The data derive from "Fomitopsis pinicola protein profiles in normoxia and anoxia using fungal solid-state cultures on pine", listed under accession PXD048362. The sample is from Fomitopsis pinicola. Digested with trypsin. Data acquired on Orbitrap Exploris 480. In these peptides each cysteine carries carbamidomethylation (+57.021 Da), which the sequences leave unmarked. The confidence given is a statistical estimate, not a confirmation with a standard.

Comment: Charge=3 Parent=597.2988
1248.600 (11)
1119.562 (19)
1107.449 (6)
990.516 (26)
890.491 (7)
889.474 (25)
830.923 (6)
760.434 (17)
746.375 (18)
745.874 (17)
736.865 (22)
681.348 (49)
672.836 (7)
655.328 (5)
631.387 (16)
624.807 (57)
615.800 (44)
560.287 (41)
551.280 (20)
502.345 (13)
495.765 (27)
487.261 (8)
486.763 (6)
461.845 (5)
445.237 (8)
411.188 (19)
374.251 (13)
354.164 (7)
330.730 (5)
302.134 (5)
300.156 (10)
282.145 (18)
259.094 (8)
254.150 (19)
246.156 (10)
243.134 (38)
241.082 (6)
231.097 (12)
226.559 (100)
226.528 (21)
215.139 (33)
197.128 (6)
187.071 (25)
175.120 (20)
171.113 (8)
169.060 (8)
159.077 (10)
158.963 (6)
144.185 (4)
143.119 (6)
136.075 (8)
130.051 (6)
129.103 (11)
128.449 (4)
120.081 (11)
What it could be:
- EGLELEETEEEKKAR	almost certain
Modified residues: none | Chemical formula: C74H124N20O31 | Measured neutral mass: 1788.875 Da | Order taken from the database: none
What each peak is:
* 175.12 = y1
* 246.16 = y2
* 374.25 = y3
* 502.35 = y4
* 631.39 = y5
* 760.43 = y6
* 889.47 = y7
* 445.24 = y7++
* 990.52 = y8
* 495.77 = y8++
* 1119.56 = y9
* 560.29 = y9++
* 1248.60 = y10
* 624.81 = y10++
* 681.35 = y11++
* 745.87 = y12++
* 830.92 = y14++
* 187.07 = b2
* 300.16 = b3
* 486.76 = y8-H2O++
* 551.28 = y9-H2O++
* 615.80 = y10-H2O++
* 672.84 = y11-NH3++
* 736.87 = y12-H2O++
* 169.06 = b2-H2O
* 282.15 = b3-H2O
* 411.19 = b4-H2O
* 159.08 = a2
* 143.12 = int GL-CO
* 171.11 = int GL
* 215.14 = int LE-CO
* 231.10 = int ET
* 241.08 = int EE-H2O
* 243.13 = int LE
* 259.09 = int EE
* 746.38 = y12++ isotope